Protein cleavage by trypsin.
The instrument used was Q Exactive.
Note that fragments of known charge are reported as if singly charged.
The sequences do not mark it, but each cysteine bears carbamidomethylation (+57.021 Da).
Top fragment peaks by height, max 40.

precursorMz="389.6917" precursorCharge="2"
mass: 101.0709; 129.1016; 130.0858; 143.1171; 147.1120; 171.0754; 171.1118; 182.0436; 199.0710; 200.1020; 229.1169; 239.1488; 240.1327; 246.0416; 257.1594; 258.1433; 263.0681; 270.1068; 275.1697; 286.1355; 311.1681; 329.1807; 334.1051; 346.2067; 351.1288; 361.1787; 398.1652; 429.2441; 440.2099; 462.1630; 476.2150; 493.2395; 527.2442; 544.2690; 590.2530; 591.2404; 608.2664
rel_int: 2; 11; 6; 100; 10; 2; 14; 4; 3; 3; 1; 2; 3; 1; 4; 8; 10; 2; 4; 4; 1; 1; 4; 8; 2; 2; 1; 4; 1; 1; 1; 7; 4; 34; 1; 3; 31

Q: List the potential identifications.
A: GLDM[Oxidation]AQK
Probability: 99%
Runners-up: none

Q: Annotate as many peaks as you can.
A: y1 +K (147.11); y2 +Q (275.17); y3 +A (346.21); y4 +M[Oxidation] (493.24); y5 +D (608.27); y6 2+ +L (361.18); b2 +GL (171.11); b3 +D (286.14); y1-H2O (129.10); y1-NH3 (130.09); y2-H2O (257.16); y3-NH3 (329.18); y4-CH4SO (429.24); y4-NH3 (476.22); y5-CH4SO (544.27); y5-H2O (590.25); y5-NH3 (591.24); b5-CH4SO (440.21); a2 (143.12); a3 (258.14); internal-AQ (200.10); internal-LD (229.12); internal-DM[Oxidation] (263.07); internal-DM[Oxidation]A (334.11); internal-DM[Oxidation]AQ (462.16); Imm-Q (101.07)

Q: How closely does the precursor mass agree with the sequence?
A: Since the calculated m/z is 389.6918, the error works out to -0.3 ppm.